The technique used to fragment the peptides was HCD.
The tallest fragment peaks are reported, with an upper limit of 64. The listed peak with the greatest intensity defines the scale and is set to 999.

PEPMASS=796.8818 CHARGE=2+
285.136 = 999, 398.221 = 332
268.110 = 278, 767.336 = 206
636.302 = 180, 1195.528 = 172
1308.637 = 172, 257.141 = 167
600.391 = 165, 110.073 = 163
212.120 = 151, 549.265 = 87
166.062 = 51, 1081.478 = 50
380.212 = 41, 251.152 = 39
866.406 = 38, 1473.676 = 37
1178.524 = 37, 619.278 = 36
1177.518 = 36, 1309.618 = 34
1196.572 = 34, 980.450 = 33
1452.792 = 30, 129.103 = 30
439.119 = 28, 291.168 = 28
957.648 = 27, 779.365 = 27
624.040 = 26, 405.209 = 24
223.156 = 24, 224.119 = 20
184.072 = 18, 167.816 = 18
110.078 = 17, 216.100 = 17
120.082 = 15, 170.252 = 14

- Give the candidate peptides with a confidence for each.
  FHLNTNVMSGSNGSK (secure, 99%)

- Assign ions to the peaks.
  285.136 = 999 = b2+, 398.221 = 332 = b3+
268.110 = 278 = ?, 767.336 = 206 = y8+
636.302 = 180 = y7+, 1195.528 = 172 = y12+
1308.637 = 172 = y13+, 257.141 = 167 = a2+
600.391 = 165 = ?, 110.073 = 163 = H immonium
212.120 = 151 = ?, 549.265 = 87 = y6+
166.062 = 51 = ?, 1081.478 = 50 = ?
380.212 = 41 = b3-H2O+, 251.152 = 39 = internal-HL
866.406 = 38 = y9+, 1473.676 = 37 = ?
1178.524 = 37 = y12-NH3+, 619.278 = 36 = y7-NH3+
1177.518 = 36 = y12-H2O+, 1309.618 = 34 = ?
1196.572 = 34 = ?, 980.450 = 33 = y10+
1452.792 = 30 = ?, 129.103 = 30 = y1-H2O+
439.119 = 28 = ?, 291.168 = 28 = y3+
957.648 = 27 = ?, 779.365 = 27 = ?
624.040 = 26 = ?, 405.209 = 24 = y4+
223.156 = 24 = internal-HL-CO, 224.119 = 20 = ?
184.072 = 18 = ?, 167.816 = 18 = ?
110.078 = 17 = ?, 216.100 = 17 = internal-NT
120.082 = 15 = F immonium, 170.252 = 14 = ?

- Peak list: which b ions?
  b2 and b3.

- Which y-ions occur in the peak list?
  y3, y4, y6, y7, y8, y9, y10, y12 and y13.